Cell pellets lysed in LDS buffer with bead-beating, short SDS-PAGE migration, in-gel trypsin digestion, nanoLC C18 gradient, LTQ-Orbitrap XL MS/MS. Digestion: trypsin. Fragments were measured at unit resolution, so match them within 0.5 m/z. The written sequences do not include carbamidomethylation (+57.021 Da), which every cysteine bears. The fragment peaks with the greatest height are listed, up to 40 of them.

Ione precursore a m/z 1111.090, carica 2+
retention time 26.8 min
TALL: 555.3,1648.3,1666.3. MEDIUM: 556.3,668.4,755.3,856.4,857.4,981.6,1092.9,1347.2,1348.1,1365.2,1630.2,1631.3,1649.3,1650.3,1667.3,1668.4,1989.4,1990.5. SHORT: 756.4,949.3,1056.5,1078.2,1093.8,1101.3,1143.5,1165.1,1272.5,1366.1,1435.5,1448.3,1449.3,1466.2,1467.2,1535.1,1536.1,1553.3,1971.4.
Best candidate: SATPASSALYESSITSLPLLGR (probable)
Modified residues: none
Theoretical neutral mass: 2220.1638 Da
Explained intensity: 40%
Cleavages seen: 9 of 21
Protein match: Phosphoribosylaminoimidazole-succinocarboxamide synthase (purC, B2UGG2)
Position in protein: 2-23
Observed mass: 2220.165 Da
Assignments: {"y5": 555.3, "y5 isotope": 556.3, "y6": 668.4, "y7": 755.3, "y7 isotope": 756.4, "y8": 856.4, "y8 isotope": 857.4, "b10": 949.3, "y19++": 981.6, "y10": 1056.5, "b11": 1078.2, "y11": 1143.5, "y12": 1272.5, "y13": 1435.5}